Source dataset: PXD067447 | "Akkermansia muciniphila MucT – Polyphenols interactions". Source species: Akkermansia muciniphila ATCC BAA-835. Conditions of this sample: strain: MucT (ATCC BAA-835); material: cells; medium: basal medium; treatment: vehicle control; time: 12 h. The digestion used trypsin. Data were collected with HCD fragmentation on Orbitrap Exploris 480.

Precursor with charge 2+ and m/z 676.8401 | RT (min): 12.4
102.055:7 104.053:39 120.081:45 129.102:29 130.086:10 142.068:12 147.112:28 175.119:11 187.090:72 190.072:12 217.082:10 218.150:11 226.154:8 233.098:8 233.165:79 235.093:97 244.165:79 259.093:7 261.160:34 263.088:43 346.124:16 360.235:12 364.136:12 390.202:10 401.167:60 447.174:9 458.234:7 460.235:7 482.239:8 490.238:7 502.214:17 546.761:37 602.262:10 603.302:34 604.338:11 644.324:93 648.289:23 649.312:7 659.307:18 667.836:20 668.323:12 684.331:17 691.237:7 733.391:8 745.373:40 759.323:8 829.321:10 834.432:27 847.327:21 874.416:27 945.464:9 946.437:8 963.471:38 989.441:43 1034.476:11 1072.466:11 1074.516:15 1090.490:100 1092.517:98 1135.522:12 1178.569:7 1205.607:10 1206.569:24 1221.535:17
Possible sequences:
- FLEETERETAK, confident
Modified residues: none | Formula: C58H93N15O22 | Error: +2.7 ppm | Share of listed intensity explained: 39% | Bonds covered: 9 of 10 | From protein: Fucosyltransferase C-terminal domain-containing protein (Amuc_0760, B2UQ61) | Location: 275-285 | Protein's organism: Akkermansia muciniphila | Residues the ladder does not order: R7-E8
Matched peaks:
mz,ion
102.06,immonium E
120.08,immonium F
129.10,y1-18
130.09,y1-17
147.11,y1
218.15,y2
233.17,a2
261.16,b2
390.20,b3
458.23,int. RETA
482.24,y8^2
546.76,y9^2
603.30,y10^2
604.34,y5
667.84,parent-18^2
668.32,parent-17^2
733.39,y6
834.43,y7
945.46,y8-18
946.44,y8-17
963.47,y8
1034.48,b8
1074.52,y9-18
1092.52,y9
1135.52,b9
1178.57,a10
1205.61,y10
1206.57,b10
Probably co-isolated: MMTDETPSTDPK, 2+, precursor 676.79. Ions: y2 244.17, b2 263.09, b3 364.14, y6 644.32, y7 745.37, y8 874.42, y9 989.44, y10 1090.49, y11 1221.54